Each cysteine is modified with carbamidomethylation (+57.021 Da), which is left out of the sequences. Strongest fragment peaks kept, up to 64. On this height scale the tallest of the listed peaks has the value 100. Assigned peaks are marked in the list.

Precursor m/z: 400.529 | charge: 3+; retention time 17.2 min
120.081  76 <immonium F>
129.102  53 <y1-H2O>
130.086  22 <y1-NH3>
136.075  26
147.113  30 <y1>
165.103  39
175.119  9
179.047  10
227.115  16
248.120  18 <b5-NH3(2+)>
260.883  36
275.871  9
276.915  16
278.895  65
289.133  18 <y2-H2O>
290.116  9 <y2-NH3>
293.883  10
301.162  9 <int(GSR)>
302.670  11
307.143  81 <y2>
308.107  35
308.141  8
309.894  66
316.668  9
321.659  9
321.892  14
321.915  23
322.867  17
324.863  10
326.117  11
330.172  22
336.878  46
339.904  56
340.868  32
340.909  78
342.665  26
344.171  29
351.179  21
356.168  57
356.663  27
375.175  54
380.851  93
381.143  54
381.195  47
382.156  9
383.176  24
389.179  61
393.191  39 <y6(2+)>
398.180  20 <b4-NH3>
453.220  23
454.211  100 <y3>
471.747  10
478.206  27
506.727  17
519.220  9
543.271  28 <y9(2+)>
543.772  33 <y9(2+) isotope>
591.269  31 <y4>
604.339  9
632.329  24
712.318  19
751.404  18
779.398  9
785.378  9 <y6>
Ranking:
#1 NGSRPPHFCK | confident
PTMs: only the fixed ones | Bond coverage: 6 of 9 | Order not fixed by the main ion series: G2-R4

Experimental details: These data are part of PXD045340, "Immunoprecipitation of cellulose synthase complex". Species sampled: Arabidopsis thaliana. Proteins were cut into peptides with trypsin. Setup: Q Exactive, HCD.